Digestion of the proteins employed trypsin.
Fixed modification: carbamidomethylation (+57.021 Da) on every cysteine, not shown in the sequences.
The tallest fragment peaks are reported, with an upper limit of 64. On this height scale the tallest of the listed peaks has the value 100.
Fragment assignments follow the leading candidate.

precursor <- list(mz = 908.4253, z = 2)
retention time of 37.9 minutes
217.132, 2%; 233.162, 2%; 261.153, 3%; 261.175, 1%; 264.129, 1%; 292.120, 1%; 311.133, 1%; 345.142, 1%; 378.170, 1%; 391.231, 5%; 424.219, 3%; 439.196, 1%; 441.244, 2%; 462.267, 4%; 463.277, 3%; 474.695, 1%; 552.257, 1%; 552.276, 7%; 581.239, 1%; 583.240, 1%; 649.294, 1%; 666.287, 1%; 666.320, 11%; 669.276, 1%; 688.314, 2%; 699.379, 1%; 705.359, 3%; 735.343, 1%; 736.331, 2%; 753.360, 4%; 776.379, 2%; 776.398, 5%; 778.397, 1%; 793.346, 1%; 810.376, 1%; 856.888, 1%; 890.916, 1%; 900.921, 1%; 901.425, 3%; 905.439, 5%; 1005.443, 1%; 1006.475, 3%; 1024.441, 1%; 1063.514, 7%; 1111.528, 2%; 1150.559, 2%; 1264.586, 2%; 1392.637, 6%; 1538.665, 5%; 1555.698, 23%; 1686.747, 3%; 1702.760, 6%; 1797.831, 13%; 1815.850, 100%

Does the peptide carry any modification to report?
None to report.

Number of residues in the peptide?
Length: 16 residues.

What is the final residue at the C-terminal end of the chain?
The residue is lysine (K).

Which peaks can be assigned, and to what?
precursor	1815.850
y14	1555.698
b5	666.320
b4	552.276
y10	1063.514
y13	1392.637
y15	1702.760
y8	905.439
y7	776.398
y3	391.231
b14-H2O	1538.665
y4	462.267
b6	753.360
b3	424.219
y6	705.359
y9	1006.475
y12	1264.586
b6-NH3	736.331
y11	1150.559
y13-NH3^2	688.314
a2	233.162
b7-NH3	793.346
FYQ internal	439.196
b7	810.376
b6-H2O	735.343
b5-NH3	649.294

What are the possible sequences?
1. IFYQNSGTEANEAMIK: 99%

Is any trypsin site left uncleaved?
No site was missed.